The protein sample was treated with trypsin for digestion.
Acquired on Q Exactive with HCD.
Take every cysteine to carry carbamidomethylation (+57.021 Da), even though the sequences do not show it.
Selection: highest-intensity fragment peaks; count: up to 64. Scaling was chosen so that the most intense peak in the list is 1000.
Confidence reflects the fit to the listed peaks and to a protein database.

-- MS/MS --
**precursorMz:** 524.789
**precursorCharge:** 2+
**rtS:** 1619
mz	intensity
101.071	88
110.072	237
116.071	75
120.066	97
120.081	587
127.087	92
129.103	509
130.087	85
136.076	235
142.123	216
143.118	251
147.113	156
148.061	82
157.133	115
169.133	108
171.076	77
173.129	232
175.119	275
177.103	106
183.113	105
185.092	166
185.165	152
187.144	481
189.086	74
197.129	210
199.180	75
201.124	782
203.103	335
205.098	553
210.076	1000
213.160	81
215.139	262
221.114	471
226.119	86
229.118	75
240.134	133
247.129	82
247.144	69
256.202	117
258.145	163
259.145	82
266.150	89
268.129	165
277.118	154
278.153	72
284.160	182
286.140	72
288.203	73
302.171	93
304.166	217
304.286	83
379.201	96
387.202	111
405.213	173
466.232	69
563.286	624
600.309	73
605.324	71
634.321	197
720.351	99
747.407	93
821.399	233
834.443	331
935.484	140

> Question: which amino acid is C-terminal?
It is lysine (K).

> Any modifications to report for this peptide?
None.

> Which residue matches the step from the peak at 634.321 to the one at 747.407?
It works out to 113.086, which fits leucine or isoleucine (L/I) (residue mass 113.084).

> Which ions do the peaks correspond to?
y1-H2O at 129.103, y1-NH3 at 130.087, y1 at 147.113, a2 at 187.144, b2-H2O at 197.129, b2 at 215.139, PST-H2O internal at 268.129, y2 at 278.153, b3-H2O at 284.160, PST internal at 286.140, b3 at 302.171, y3 at 379.201, y4 at 466.232, y5 at 563.286, y6 at 634.321, y7 at 747.407, y8 at 834.443, y9 at 935.484

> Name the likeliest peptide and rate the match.
ITSLAPSTMK
Match confidence: confident
Runners-up: none close

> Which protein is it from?
Actin (BOX15_Mlig032221g1, A0A267GD08), residues 348 to 357 (shared; other genes: 6).